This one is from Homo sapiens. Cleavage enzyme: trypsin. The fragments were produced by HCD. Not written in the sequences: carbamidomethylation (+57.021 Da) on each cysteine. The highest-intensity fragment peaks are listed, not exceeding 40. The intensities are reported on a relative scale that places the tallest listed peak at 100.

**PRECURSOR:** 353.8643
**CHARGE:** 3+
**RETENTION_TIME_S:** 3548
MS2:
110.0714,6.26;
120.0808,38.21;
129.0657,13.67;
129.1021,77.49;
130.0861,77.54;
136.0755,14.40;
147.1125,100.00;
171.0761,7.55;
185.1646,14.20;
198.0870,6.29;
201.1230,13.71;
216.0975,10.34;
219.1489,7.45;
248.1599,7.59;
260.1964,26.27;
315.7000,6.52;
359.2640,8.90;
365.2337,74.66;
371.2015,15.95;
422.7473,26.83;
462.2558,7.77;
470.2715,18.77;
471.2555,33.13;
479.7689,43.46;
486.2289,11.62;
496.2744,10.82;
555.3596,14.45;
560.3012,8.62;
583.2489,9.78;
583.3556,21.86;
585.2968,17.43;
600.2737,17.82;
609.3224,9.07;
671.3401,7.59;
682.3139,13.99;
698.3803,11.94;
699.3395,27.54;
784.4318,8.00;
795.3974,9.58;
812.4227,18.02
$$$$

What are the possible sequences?
TNDVRDVIK
Conf.: 99%

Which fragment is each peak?
147.11 (y1+), 260.20 (y2+), 359.26 (y3+), 315.70 (y5++), 365.23 (y6++), 422.75 (y7++), 479.77 (y8++), 216.10 (b2+), 129.10 (y1-H2O+), 130.09 (y1-NH3+), 471.26 (y8-NH3++), 198.09 (b2-H2O+), 371.20 (int(DVR)), 470.27 (int(VRDV)), 486.23 (int(DVRD))

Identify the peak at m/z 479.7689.
m/z 479.7689: y8++, the last 8 residues (NDVRDVIK), charge 2+.